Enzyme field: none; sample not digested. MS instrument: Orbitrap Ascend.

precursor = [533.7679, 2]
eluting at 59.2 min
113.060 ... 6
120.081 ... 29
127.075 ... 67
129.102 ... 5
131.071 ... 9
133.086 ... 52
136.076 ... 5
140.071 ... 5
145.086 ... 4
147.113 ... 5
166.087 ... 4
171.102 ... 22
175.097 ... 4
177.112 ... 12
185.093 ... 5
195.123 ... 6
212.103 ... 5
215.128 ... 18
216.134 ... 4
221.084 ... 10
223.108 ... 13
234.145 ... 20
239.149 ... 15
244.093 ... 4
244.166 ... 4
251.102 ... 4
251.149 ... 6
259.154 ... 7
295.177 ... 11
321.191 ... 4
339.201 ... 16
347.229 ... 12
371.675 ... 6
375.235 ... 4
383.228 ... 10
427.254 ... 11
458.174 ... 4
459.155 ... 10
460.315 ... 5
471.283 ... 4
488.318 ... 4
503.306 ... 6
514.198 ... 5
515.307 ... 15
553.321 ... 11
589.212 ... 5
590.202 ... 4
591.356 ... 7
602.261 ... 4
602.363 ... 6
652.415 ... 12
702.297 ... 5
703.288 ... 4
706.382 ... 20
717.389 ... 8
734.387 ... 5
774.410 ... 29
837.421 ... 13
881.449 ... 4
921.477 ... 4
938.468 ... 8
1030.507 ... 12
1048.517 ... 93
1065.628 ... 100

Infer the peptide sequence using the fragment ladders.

Charge 2+ and m/z 533.7679 put the neutral mass of the precursor at 1065.521 Da.

With water plus a proton (19.018) as the starting point, the y ladder from the C-terminus reads:
y1 147.113: +128.095 = K
y2 234.145: +87.032 = S
y3 347.229: +113.084 = L/I
y4 460.315: +113.086 = L/I
y5 591.356: +131.041 = M
y6 706.382: +115.026 = D
y7 837.421: +131.039 = M
y8 938.468: +101.047 = T
Going from the last y ion to the whole peptide (MH+): 128.06 = Q

The matched sequence, QTMDMIISK, has a theoretical mass of 1065.520 Da. The ladders do not distinguish L from I.

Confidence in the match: 99%
Fragment annotation: 234.15 = y2 | 706.38 = y6 | 837.42 = y7 | 347.23 = y3 | 459.16 = b4-NH3 | 938.47 = y8 | 591.36 = y5 | 129.10 = y1-H2O | 589.21 = b5-H2O | 460.32 = y4 | 147.11 = y1 | 702.30 = b6-H2O | 212.10 = b2-H2O | 590.20 = b5-NH3 | 703.29 = b6-NH3 | 458.17 = b4-H2O | 216.13 = y2-H2O